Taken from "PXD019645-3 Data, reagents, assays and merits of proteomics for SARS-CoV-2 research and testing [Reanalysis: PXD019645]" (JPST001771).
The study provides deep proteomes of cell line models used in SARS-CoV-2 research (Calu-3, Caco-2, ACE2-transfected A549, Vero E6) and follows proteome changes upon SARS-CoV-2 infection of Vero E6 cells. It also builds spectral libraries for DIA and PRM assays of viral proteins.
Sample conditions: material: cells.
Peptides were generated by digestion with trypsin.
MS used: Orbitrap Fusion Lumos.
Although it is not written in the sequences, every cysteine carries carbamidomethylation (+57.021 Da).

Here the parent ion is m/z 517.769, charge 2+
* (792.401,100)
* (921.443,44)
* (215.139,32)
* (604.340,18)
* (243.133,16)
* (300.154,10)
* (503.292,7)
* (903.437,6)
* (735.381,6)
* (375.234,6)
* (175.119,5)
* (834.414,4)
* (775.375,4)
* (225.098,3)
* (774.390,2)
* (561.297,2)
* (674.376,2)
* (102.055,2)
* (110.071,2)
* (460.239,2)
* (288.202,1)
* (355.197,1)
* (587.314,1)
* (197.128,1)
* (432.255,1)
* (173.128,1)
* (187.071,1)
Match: IEGMTQSLR
Estimated confidence: firm
Modifications: none
Molecular formula: C42H75N13O15S
Calculated mass: 1033.5226 Da
Precursor neutral mass: 1033.523 Da
Order not fixed by the main ion series: none
Assignments: imm(E) (102.06), y1 (175.12), int(EG) (187.07), a2 (215.14), b2 (243.13), y2 (288.20), b3 (300.15), y3 (375.23), y4 (503.29), y5-NH3 (587.31), y5 (604.34), y6 (735.38), y7-H2O (774.39), y7-NH3 (775.38), y7 (792.40), y8-H2O (903.44), y8 (921.44)